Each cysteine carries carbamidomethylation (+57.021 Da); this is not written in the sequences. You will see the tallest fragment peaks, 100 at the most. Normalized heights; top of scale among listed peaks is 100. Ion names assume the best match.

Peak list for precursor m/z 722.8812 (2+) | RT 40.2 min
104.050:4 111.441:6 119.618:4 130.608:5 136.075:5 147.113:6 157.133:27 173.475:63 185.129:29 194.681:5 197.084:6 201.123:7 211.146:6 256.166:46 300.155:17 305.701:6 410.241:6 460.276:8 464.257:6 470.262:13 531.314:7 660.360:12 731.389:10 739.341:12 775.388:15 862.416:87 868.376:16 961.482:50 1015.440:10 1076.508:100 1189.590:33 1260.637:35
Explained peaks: 147.11 is y1+; 460.28 is y4+; 531.31 is y5+; 660.36 is y6+; 775.39 is y7+; 862.42 is y8+; 961.48 is y9+; 1076.51 is y10+; 1189.59 is y11+; 1260.64 is y12+; 185.13 is b2+; 256.17 is b3+; 157.13 is a2+; 300.16 is internal ALD
Candidate: AIALDVSDEAALEK
ID confidence: 99%
Modifications: none; Chemical formula: C62H105N15O24; Monoisotopic mass: 1443.7457 Da; Precursor error: +1.5 ppm; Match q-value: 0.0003; Taxon: Schizosaccharomyces japonicus; Precursor neutral mass: 1443.748 Da; Order taken from the database: A1-I2, A11-E13

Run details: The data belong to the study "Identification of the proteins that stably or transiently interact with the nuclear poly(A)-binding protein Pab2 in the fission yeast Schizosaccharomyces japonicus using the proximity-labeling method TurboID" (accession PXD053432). The sample under study is from Schizosaccharomyces japonicus. Sample conditions: material: vegetative cells; genotype: Pab2-TurboID fusion; treatment: bait: Pab2-TurboID proximity labeling; extract: streptavidin enrichment of biotinylated proteins. The sample was digested using trypsin. Instrument and fragmentation method: Orbitrap Fusion, HCD.